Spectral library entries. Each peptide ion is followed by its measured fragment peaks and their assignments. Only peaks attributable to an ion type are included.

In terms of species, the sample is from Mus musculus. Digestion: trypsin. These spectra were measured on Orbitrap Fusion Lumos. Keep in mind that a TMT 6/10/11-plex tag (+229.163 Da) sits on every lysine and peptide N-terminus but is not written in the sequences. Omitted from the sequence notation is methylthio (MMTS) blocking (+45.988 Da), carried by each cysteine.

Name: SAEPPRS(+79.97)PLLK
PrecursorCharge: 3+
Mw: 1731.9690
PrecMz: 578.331
#m/e	Abund	annotation
545.671	100	parent-98(3+)
468.759	55	b7-98(2+)
699.497	53	y4
517.282	50	b3
559.866	25	y8-98(2+)
230.170	21	intact tag
376.276	21	y1
489.360	16	y2
517.747	15	b7(2+)
434.248	12	b6(2+)
489.287	8	a3
608.854	7	y8(2+)
388.239	7	b2
602.444	6	y3
768.518	5	y5-98
614.335	5	b4
572.327	4	parent-18(3+)
317.202	3	b1
622.815	2	b9(2+)
679.357	2	b10(2+)
351.214	2	internal-PPR
360.244	2	a2
659.906	2	y10-98(2+)
850.461	2	b6-17
289.207	2	a1
350.252	1	y4(2+)
630.370	1	b10-98(2+)
END
Match confidence: confident

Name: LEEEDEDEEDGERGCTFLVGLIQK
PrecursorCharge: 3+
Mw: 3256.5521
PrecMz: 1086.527
#m/e	Abund	annotation
230.170	100	intact tag
898.993	37	y14(2+) isotope
376.276	36	y1
845.409	27	b5
504.334	26	y2
787.524	24	y5
343.254	21	b1
120.081	20	imm(F)
1089.478	19	b7
472.297	18	b2
898.491	18	y14(2+)
617.418	16	y3
1463.590	12	b10 isotope
315.259	12	a1
601.339	12	b3
730.383	9	b4
805.955	8	y12(2+) isotope
974.450	8	b6
886.592	8	y6
1462.590	8	b10
102.055	7	imm(E)
1080.854	6	parent-17(3+)
805.453	6	y12(2+)
1000.678	5	y7 isotope
1207.582	5	y19(2+) isotope
999.675	5	y7
702.387	5	a4
487.308	4	y2-17
1218.521	4	b8
730.504	4	y4
573.343	4	a3
1347.561	4	b9
444.303	4	a2
902.884	3	b13(2+)
1146.746	3	y8
1207.080	3	y19(2+)
END
Match confidence: confident